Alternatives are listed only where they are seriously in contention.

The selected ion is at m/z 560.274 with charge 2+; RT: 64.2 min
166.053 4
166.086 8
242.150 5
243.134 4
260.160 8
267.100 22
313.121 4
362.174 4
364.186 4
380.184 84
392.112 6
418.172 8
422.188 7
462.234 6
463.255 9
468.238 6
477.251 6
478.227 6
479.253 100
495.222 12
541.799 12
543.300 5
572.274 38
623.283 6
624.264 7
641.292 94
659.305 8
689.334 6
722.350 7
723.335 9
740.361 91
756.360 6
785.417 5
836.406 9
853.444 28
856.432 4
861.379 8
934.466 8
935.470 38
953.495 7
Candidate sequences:
* SYINYVITM(+15.99) [0.99]
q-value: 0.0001 | Protein: Neurobeachin-like protein 1 (NBEAL1, Q6ZS30) | Protein's organism: Homo sapiens | Observed mass: 1118.533 Da
Assignments:
mz,ion
166.053,y1 +M(+15.99)
267.100,y2 +T
380.184,y3 +I
479.253,y4 +V
756.360,y6 +NY
364.186,b3 +SYI
478.227,b4 +N
641.292,b5 +Y
740.361,b6 +V
853.444,b7 +I
362.174,y3-H2O
623.283,b5-H2O
624.264,b5-NH3
722.350,b6-H2O
723.335,b6-NH3

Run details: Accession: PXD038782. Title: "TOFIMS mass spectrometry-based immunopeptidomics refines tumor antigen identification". The specimen is from Homo sapiens. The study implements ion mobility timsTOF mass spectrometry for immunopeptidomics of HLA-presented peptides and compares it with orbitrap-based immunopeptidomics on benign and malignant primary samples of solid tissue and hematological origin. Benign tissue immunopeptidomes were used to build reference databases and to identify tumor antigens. Conditions of this sample: extract: HLA ligand immunoaffinity purification; method: Orbitrap Fusion Lumos DDA. The workflow contained no protease digestion step. Fragmentation = CID.